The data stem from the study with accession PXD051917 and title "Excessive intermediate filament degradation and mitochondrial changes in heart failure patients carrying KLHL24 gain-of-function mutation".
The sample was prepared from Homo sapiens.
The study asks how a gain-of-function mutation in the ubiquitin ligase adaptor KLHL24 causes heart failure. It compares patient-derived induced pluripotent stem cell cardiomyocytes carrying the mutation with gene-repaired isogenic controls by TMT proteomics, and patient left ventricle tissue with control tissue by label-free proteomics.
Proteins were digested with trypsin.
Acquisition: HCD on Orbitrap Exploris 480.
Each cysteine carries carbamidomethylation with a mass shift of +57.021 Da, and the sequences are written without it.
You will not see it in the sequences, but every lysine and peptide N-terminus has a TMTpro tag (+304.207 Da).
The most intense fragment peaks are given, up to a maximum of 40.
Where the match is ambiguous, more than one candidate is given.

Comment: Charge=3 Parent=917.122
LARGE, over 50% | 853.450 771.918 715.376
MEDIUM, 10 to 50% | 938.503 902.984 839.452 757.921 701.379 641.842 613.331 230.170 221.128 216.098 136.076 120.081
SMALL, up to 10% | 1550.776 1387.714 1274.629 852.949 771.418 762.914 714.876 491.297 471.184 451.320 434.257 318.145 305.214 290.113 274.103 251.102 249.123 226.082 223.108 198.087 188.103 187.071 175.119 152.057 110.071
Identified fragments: 120.08 Imm-F, 136.08 Imm-Y, 187.07 internal-GE, 188.10 internal-NT-CO, 198.09 internal-NT-H2O, 216.10 internal-NT, 221.13 internal-TF-CO, 223.11 y2, 249.12 internal-TF, 251.10 internal-YS, 274.10 internal-SGE, 305.21 intact tag, 434.26 b1, 491.30 b3^2, 613.33 b5^2, 641.84 b6^2, 715.38 b7^2, 762.91 b8-H2O^2, 771.92 b8^2, 853.45 b9^2, 902.98 b10^2, 938.50 b11^2
Possible sequences:
- EKDEDGFLYVAYSGENTFG - high, 99%
PTMs: only the fixed ones; Formula: C112[13C]14H183N23[15N]4O41; Taxon: Homo sapiens; Termini: one end was not made by the enzyme; Residues whose order the peaks leave open: K2-D3, E4-D5, Y12-T17, F18-G19